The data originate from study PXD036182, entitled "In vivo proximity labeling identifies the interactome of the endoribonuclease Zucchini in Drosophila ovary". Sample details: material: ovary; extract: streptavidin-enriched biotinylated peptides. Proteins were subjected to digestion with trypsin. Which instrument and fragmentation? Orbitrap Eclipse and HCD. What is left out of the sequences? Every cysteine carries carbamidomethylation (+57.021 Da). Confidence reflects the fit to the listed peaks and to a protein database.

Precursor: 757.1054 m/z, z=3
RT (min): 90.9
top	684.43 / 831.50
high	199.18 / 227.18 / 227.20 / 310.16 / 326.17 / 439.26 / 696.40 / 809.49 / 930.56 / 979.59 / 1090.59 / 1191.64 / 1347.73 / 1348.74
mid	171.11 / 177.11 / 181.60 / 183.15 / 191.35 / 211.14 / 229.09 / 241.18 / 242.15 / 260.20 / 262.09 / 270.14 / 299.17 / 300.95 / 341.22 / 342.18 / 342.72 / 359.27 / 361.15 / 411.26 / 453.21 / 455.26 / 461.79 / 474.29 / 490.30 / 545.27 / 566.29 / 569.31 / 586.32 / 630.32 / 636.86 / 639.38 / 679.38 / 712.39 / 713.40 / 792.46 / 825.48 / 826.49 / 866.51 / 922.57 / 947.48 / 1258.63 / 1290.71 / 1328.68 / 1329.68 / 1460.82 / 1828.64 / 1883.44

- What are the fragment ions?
  359.27: y3 +LVK; 474.29: y4 +D; 684.43: y6 +PL; 342.72: y6(2+); 831.50: y7 +F; 930.56: y8 +V; 1090.59: y9 +C; 1191.64: y10 +T; 1290.71: y11 +V; 1347.73: y12 +G; 1460.82: y13 +I; 227.18: b2 +II; 341.22: b3 +N; 455.26: b5 +GG; 639.38: b7 +IA; 696.40: b8 +G; 809.49: b9 +I; 922.57: b10 +I; 979.59: b11 +G; 636.86: y11-H2O(2+); 679.38: b8-NH3; 792.46: b9-NH3; 199.18: a2; 171.11: internal-GI; 183.15: internal-PL-CO; 211.14: internal-PL; 229.09: internal-NGG; 242.15: internal-GIA; 262.09: internal-TC; 299.17: internal-GGIA; 326.17: internal-PLD; 342.18: internal-INGG; 361.15: internal-VTC; 439.26: internal-PLDL; 1348.74: y12 iso1

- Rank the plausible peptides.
  * IINGGIAGIIGVTCVFPLDLVK, confident, 99%